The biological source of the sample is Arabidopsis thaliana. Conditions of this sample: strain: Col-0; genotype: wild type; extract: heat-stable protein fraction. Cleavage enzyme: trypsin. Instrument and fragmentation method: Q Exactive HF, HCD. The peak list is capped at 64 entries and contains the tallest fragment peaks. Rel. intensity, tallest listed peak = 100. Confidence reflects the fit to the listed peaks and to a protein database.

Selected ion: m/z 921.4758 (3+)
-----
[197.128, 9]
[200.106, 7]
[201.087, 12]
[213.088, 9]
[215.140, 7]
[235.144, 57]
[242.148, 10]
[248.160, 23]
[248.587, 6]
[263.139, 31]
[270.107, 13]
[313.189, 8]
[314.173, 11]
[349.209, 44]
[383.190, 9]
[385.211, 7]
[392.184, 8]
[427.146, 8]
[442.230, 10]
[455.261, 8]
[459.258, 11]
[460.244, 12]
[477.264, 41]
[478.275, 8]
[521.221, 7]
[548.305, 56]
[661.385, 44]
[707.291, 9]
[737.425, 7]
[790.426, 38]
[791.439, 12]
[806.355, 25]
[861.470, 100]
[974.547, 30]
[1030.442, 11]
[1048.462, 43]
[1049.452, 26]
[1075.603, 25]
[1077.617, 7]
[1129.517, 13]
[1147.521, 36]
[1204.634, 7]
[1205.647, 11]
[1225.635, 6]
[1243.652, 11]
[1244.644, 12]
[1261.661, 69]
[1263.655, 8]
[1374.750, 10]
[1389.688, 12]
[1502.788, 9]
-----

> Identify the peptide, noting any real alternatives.
YVEEEGVGAGGVLGAIGETIAEIAQTTK [high]

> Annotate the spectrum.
[(197.128, "internal TI-H2O"), (201.087, "internal AE"), (215.140, "internal TI"), (235.144, "a2"), (242.148, "internal LGA"), (248.160, "y2"), (263.139, "b2"), (313.189, "internal IAQ"), (314.173, "internal IAE"), (349.209, "y3"), (385.211, "internal AEIA"), (392.184, "b3"), (442.230, "internal EIAQ"), (459.258, "y4-H2O"), (460.244, "y4-NH3"), (477.264, "y4"), (521.221, "b4"), (548.305, "y5"), (661.385, "y6"), (707.291, "b6"), (790.426, "y7"), (806.355, "b7"), (861.470, "y8"), (974.547, "y9"), (1030.442, "b11-H2O"), (1048.462, "b11"), (1075.603, "y10"), (1129.517, "b12-H2O"), (1147.521, "b12"), (1204.634, "y11"), (1205.647, "y11 isotope"), (1243.652, "y12-H2O"), (1244.644, "y12-NH3"), (1261.661, "y12"), (1374.750, "y13"), (1502.788, "y15")]

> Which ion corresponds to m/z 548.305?
The ion observed at m/z 548.305 is y5. It represents the last 5 residues (AQTTK), charge 1+.

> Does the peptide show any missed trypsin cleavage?
No missed sites.

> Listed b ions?
b2, b3, b4, b6, b7, b11 and b12.